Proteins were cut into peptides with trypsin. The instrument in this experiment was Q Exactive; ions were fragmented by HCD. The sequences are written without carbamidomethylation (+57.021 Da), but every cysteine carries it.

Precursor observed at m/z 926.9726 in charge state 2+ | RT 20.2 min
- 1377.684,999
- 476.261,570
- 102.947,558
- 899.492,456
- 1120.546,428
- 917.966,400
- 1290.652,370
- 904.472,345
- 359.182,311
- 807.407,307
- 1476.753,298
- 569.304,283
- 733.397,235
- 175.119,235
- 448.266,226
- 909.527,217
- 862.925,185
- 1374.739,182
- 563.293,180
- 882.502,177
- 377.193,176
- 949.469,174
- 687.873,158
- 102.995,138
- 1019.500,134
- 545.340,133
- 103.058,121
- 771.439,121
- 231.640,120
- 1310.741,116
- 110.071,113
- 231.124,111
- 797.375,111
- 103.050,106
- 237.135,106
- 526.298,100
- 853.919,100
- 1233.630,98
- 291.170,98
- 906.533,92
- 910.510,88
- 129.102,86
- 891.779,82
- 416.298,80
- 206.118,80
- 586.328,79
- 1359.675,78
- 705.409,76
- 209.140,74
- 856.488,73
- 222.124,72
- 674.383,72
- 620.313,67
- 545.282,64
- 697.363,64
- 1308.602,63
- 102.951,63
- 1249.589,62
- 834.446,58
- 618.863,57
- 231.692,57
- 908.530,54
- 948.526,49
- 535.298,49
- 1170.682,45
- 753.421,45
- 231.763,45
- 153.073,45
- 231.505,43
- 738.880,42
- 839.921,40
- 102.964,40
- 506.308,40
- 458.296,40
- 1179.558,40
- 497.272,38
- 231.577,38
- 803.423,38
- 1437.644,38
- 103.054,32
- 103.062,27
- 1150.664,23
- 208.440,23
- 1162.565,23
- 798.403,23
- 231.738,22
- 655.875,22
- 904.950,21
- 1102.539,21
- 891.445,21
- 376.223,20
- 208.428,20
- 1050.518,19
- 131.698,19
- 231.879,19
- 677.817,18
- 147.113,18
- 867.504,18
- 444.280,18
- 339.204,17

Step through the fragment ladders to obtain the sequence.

A precursor at m/z 926.9726 with charge 2+ means a neutral mass of 1851.931 Da.

For the y series, read from the C-terminus and start from water plus a proton (19.018):
y1 147.113: +128.095 = K
y3 416.298: +269.185 = a gap (could be L/I + R, in either order)
y4 545.340: +129.042 = E
y5 674.383: +129.043 = E
y6 803.423: +129.040 = E
y7 904.472: +101.049 = T
y8 1019.500: +115.028 = D
y9 1120.546: +101.046 = T
y10 1233.630: +113.084 = L/I
y11 1290.652: +57.022 = G
y12 1377.684: +87.032 = S
y13 1476.753: +99.069 = V
Beyond the last y ion, up to the whole peptide (MH+): 376.18 = a gap, not read here

From the N-terminus, the b series, with one proton (1.007) as its origin:
b 377.193: +376.186 = a gap, not read here
b 476.261: +99.068 = V
b 563.293: +87.032 = S
b 620.313: +57.020 = G
b 733.397: +113.084 = L/I
b 834.446: +101.049 = T
b 949.469: +115.023 = D
b 1050.518: +101.049 = T
b 1179.558: +129.040 = E
b 1308.602: +129.044 = E
b 1437.644: +129.042 = E
Difference between MH+ less water and the last b ion: 397.28 = a gap, not read here

Together the steps give [gap 376.186]VSGLTDTEEE[gap 269.185]K, with each open stretch written as its mass. Leu and Ile weigh the same, so both are written L.

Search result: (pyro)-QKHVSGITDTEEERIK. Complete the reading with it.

The gap of 376.186 is (pyro)-QKH, calculated 376.186.
The gap of 269.185 is RI, calculated 269.185.
The whole peptide comes to 1851.933 Da, against 1851.931 measured.

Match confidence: 99%
Assigned peaks: 110.071 [imm(H)] | 129.102 [y(1)-H2O] | 147.113 [y(1)] | 209.140 [int. HV-CO] | 222.124 [b(2)-H2O] | 237.135 [int. HV] | 359.182 [b(3)-H2O] | 377.193 [b(3)] | 416.298 [y(3)] | 448.266 [a(4)] | 476.261 [b(4)] | 535.298 [a(5)] | 545.282 [b(5)-H2O] | 545.340 [y(4)] | 563.293 [b(5)] | 620.313 [b(6)] | 674.383 [y(5)] | 733.397 [b(7)] | 738.880 [y(13)(2+)] | 797.375 [b(14)(2+)] | 798.403 [y(14)-H2O(2+)] | 803.423 [y(6)] | 807.407 [y(14)(2+)] | 834.446 [b(8)] | 853.919 [b(15)(2+)] | 904.472 [y(7)] | 917.966 [precursor-H2O(2+)] | 949.469 [b(9)] | 1019.500 [y(8)] | 1050.518 [b(10)] | 1102.539 [y(9)-H2O] | 1120.546 [y(9)] | 1179.558 [b(11)] | 1233.630 [y(10)] | 1290.652 [y(11)] | 1308.602 [b(12)] | 1359.675 [y(12)-H2O] | 1377.684 [y(12)] | 1437.644 [b(13)] | 1476.753 [y(13)]